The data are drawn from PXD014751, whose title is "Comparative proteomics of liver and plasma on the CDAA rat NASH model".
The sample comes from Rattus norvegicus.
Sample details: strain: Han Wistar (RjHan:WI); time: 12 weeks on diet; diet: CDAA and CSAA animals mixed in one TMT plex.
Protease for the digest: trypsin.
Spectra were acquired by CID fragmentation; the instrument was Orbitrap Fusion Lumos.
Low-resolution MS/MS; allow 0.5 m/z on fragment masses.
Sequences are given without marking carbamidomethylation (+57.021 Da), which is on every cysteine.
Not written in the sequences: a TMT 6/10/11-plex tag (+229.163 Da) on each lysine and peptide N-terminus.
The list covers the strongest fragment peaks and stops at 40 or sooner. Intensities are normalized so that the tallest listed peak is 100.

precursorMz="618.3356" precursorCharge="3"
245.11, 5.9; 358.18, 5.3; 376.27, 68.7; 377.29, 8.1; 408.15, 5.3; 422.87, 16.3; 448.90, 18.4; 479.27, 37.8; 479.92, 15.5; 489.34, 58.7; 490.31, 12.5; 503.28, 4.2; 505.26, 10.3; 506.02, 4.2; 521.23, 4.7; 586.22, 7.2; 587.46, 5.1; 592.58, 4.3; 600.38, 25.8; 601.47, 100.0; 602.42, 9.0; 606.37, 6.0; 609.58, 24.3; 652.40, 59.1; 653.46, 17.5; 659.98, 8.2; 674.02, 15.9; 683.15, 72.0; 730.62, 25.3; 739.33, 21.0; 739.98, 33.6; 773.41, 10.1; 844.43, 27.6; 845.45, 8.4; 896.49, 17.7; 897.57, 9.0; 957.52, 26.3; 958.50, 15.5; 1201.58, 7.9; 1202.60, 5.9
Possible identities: {"DLGEEALN(deam)EYLK": "95%"}
Modifications: deamidation on N8
Formula: C77[13C]8H135N15[15N]2O28
Monoisotopic mass: 1851.9872 Da
Precursor mass error: -1.2 ppm
Bond coverage: 6 of 11
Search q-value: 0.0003
Observed mass: 1851.985 Da
Stretches of unproven order: D1-E5, N8-E9
Peak annotations:
m/z 376.27: y1
m/z 489.34: y2
m/z 245.11: y2++
m/z 652.40: y3
m/z 896.49: y5
m/z 448.90: y5++
m/z 505.26: y6++
m/z 773.41: b5
m/z 844.43: b6
m/z 422.87: b6++
m/z 957.52: b7
m/z 479.27: b7++
m/z 1201.58: b9
m/z 601.47: b9++
m/z 683.15: b10++
m/z 739.33: b11++
m/z 358.18: y1-H2O
m/z 674.02: b10-H2O++
m/z 730.62: b11-H2O++
m/z 377.29: y1 13C
m/z 490.31: y2 13C
m/z 653.46: y3 13C
m/z 845.45: b6 13C
m/z 897.57: y5 13C
m/z 958.50: b7 13C
m/z 1202.60: b9 13C